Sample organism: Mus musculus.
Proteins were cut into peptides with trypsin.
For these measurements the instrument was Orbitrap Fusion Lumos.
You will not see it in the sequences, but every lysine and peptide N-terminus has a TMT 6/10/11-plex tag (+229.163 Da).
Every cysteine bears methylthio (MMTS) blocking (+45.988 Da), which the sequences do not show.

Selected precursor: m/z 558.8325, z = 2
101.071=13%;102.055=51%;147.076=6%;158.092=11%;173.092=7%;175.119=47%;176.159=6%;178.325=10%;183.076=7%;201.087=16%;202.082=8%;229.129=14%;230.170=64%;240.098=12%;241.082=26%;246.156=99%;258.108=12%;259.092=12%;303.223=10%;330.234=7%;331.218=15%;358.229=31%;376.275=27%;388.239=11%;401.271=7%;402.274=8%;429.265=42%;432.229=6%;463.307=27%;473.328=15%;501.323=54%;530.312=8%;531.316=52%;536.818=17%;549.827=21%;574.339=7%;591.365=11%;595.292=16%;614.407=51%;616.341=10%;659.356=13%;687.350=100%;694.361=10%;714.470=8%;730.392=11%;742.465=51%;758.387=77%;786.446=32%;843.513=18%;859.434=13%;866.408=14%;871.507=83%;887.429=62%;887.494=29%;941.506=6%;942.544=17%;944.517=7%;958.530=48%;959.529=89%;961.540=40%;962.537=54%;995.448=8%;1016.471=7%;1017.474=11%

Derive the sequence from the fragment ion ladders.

The neutral mass of the precursor (m/z 558.8325, 2+) is 1115.650 Da.

y ladder, read from the C-terminal end, beginning with water plus a proton (19.018):
y1 175.119: +156.101 = R
y2 246.156: +71.037 = A
y ion 616.341: +370.185 = unidentified residues
y ion 786.446: +170.105 = a gap consistent with A + V, or G + L/I
From the last y ion up to MH+: 330.21 = T with the terminal +229.16

From a start of one proton (1.007), the b ions read from the N-terminal end:
b1 331.218: +330.211 = T with the terminal +229.16
b2 388.239: +57.021 = G
b3 501.323: +113.084 = L/I
b4 614.407: +113.084 = L/I
b5 742.465: +128.058 = Q
b6 871.507: +129.042 = E
b7 942.544: +71.037 = A
Interval from the last b ion to the full peptide (MH+ less H2O): 156.10 = R

TGILQEAR is the matched peptide, and its calculated mass is 1115.650 Da. Telling L from I takes more than these masses.

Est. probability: 0.99
Interpreted peaks:
* 101.071 = immonium Q
* 102.055 = immonium E
* 158.092 = y1-NH3
* 175.119 = y1
* 229.129 = y2-NH3
* 230.170 = cleaved tag
* 246.156 = y2
* 303.223 = a1
* 331.218 = b1
* 388.239 = b2
* 473.328 = a3
* 501.323 = b3
* 549.827 = precursor-H2O²⁺
* 614.407 = b4
* 616.341 = y5
* 714.470 = a5
* 742.465 = b5
* 786.446 = y7
* 843.513 = a6
* 871.507 = b6
* 942.544 = b7